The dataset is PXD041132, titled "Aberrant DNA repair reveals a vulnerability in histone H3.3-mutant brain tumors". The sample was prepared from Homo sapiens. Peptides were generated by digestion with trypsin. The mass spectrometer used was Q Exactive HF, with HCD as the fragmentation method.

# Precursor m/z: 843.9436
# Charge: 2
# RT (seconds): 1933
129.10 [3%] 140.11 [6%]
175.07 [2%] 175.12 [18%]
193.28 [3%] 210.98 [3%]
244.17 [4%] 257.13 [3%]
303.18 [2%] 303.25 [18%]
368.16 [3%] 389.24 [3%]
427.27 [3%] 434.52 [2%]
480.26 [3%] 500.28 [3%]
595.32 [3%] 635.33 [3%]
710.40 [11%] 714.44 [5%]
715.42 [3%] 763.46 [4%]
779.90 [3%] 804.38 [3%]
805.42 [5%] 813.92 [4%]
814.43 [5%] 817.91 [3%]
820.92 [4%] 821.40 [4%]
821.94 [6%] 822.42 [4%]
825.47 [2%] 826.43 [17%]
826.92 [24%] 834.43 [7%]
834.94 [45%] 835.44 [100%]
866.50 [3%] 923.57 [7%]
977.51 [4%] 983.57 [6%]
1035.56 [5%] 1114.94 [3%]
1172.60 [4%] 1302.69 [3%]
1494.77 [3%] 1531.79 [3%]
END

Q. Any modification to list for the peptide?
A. No modifications to list.

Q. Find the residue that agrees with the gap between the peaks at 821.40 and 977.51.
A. That is a gap of 156.11, so it matches arginine (R) (residue mass 156.10).

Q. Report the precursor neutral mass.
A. Subtract 1.00728 from the m/z and multiply the result by 2: 1685.873 Da.

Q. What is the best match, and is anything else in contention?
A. QQQLHGERPHLTSR
How sure: 0.99

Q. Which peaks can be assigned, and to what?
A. 175.12 -> y1, 257.13 -> b2, 368.16 -> b3-NH3, 480.26 -> b4-H2O, 595.32 -> y10²⁺, 635.33 -> b5, 710.40 -> y6, 804.38 -> b7-NH3, 821.40 -> b7, 834.94 -> precursor-H2O²⁺, 835.44 -> precursor-NH3²⁺, 866.50 -> y7, 977.51 -> b8, 1035.56 -> y9-NH3, 1172.60 -> y10-NH3, 1302.69 -> y11, 1494.77 -> b13-H2O

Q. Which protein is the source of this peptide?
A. Coiled-coil domain-containing protein 137 (CCDC137, Q6PK04), residues 269 to 282.